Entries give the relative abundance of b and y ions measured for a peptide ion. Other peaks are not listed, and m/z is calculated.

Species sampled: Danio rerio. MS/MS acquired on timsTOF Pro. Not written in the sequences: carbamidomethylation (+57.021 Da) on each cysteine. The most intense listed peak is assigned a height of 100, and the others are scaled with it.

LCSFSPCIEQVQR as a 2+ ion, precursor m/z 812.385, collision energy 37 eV
- 772.43|100 y6
- 303.18|95 y2
- 508.22|77 b4
- 274.12|70 b2
- 659.35|65 y5
- 530.30|60 y4
- 402.25|44 y3
- 1510.68|42 y12
- 361.15|39 b3
- 595.25|39 b5
- 1263.61|37 y10
- 1116.55|33 y9
- 965.42|16 b8
- 1029.51|16 y8

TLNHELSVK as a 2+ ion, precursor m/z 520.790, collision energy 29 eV
- 333.21|100 y3
- 466.24|61 b4
- 712.40|59 y6
- 595.28|55 b5
- 826.44|55 y7
- 708.37|48 b6
- 795.40|45 b7
- 446.30|43 y4
- 575.34|43 y5

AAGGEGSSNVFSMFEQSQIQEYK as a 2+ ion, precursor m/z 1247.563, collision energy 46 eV
- 808.42|100 y6
- 830.36|90 b10
- 895.45|78 y7
- 567.28|70 y4
- 680.36|63 y5
- 977.43|62 b11
- 1195.50|61 b13
- 731.30|51 b9
- 439.22|41 y3
- 1152.55|39 y9
- 443.19|32 b6
- 530.22|32 b7
- 386.17|30 b5
- 1517.69|24 y12
- 1664.76|24 y13
- 1342.57|13 b14
- 617.25|11 b8
- 1023.51|11 y8
- 1064.46|11 b12
- 1299.62|11 y10

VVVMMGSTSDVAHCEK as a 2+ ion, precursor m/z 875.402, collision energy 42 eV
- 298.21|100 b3
- 429.25|41 b4
- 858.38|23 y7
- 617.31|15 b6
- 199.14|14 b2
- 573.24|13 y4
- 1133.49|10 y10
- 1551.66|10 y14
- 560.29|8 b5
- 1106.52|8 b11
- 704.35|7 b7
- 644.28|6 y5
- 1321.55|6 y12
- 743.35|5 y6
- 436.19|5 y3
- 945.41|5 y8
- 1452.59|3 y13
- 1190.51|3 y11
- 1314.62|3 b13
- 276.16|3 y2
- 1046.46|3 y9
- 805.39|2 b8

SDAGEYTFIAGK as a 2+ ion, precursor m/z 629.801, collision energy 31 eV
- 388.26|100 y4
- 928.48|81 y8
- 535.32|70 y5
- 636.37|63 y6
- 985.50|61 y9
- 274.10|58 b3
- 799.43|52 y7
- 623.23|45 b6
- 1056.54|37 y10
- 331.12|24 b4
- 460.17|14 b5
- 1171.56|11 y11

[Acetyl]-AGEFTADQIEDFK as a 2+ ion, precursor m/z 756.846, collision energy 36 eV
- 894.42|100 y7
- 409.21|75 y3
- 1066.51|62 y9
- 294.18|58 y2
- 300.12|58 b3
- 734.30|42 b7
- 548.24|38 b5
- 779.39|35 y6
- 965.46|31 y8
- 538.25|25 y4
- 447.19|20 b4
- 975.44|16 b9
- 619.27|15 b6
- 1399.64|8 y12
- 651.33|7 y5
- 1213.57|7 y10
- 1219.51|7 b11